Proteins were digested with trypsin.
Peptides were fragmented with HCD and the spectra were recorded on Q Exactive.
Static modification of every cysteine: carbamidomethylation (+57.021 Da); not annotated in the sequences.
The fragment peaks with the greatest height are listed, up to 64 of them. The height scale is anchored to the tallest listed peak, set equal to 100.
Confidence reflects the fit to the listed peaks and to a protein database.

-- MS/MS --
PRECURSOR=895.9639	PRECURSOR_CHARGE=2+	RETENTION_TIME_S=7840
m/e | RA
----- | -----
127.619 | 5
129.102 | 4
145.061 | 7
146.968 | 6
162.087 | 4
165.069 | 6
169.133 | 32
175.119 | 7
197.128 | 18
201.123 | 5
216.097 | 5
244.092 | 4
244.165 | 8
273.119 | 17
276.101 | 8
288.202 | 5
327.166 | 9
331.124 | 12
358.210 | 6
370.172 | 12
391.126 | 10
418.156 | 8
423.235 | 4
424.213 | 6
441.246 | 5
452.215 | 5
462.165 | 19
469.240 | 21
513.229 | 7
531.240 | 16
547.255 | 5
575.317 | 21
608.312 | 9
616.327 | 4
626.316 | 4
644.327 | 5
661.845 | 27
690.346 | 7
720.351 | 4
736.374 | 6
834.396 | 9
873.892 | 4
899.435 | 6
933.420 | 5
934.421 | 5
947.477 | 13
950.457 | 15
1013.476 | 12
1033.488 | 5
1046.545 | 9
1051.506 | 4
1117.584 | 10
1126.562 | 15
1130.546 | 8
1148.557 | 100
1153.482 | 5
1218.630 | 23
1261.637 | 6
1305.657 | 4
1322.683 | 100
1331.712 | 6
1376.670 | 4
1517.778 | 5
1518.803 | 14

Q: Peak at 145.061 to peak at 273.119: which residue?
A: With a residue mass of 128.059, glutamine (Q) matches the gap of 128.058.

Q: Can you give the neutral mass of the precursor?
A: It comes to 1789.913 Da, via (m/z − 1.00728) × 2.

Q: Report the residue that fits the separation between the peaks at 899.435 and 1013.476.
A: Gap 114.041: asparagine (N), residue mass 114.043.

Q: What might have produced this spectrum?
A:
- SGQPVPVLNYQGQTFR (confidence 99%)

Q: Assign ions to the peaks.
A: y11 (1322.683), y11²⁺ (661.845), b5 (469.240), b3 (273.119), y9 (1126.562), y13 (1518.803), y8 (1013.476), b4 (370.172), y5 (608.312), b2 (145.061), y1 (175.119), y7 (899.435), y6 (736.374), a5 (441.246), b5-NH3 (452.215), y3 (423.235), y11-NH3 (1305.657)
Apparently also in the isolation window: M(ox)QDAITAVINSSDVQGK (2+), giving b2 (276.101), b3 (391.126), b4 (462.165), y7 (720.351), y8 (834.396), y9 (947.477), y10 (1046.545), y11 (1117.584), y12 (1218.630), y13 (1331.712), y15 (1517.778)